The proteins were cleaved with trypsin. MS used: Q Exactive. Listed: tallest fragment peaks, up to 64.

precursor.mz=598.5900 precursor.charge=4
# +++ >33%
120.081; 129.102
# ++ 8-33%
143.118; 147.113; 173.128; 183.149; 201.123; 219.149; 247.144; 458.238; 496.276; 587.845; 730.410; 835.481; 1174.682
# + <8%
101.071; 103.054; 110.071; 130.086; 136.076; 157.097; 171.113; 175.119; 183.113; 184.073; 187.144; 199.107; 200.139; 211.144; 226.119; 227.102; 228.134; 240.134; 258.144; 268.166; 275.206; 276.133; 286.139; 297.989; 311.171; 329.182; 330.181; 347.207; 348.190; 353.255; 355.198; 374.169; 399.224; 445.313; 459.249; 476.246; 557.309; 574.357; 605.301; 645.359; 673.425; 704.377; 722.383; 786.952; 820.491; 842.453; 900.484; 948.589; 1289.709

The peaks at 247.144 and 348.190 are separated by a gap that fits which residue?
The interval measures 101.046 and matches threonine (T), residue mass 101.048.

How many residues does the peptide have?
Peptide length = 22 residues.

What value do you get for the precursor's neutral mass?
The neutral mass is 2390.331 Da, from (m/z − 1.00728) × 4.

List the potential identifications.
FVTVGAFPIGIDPEKFVEGLKK
ID confidence: 99%

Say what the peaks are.
120.081,immonium F
129.102,y1-H2O
219.149,a2
173.128,VT-CO internal
183.149,PI-CO internal
587.845,y10 2+
730.410,y13 2+
1174.682,y10
201.123,VT internal
496.276,PIGID internal
835.481,y15 2+
147.113,y1
247.144,b2
143.118,IG-CO internal
557.309,b6-H2O
211.144,PI internal
227.102,PE internal
268.166,PIG internal
275.206,y2
820.491,y7
330.181,b3-H2O
786.952,y14 2+
228.134,VGA internal
704.377,b7-H2O
258.144,EK internal
445.313,y4
171.113,IG internal
183.113,VT-H2O internal
355.198,PEK internal
574.357,y5
900.484,b17-H2O 2+
130.086,y1-NH3
276.133,GAF internal
948.589,y8
329.182,TVGA internal
673.425,y6
1289.709,y11
157.097,VG internal
722.383,b7
645.359,y11 2+
199.107,PE-CO internal
348.190,b3
286.139,GID internal
240.134,EK-H2O internal
399.224,IGID internal

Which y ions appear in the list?
y1, y2, y4, y5, y6, y7, y8, y10, y11, y13, y14 and y15.

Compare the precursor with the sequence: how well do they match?
With a calculated m/z of 598.5885, the error comes to +2.5 ppm.

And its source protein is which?
Trehalose-6-phosphate synthase (NCU09715, Q7S2R1), residues 240 to 261.

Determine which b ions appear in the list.
b2, b3 and b7.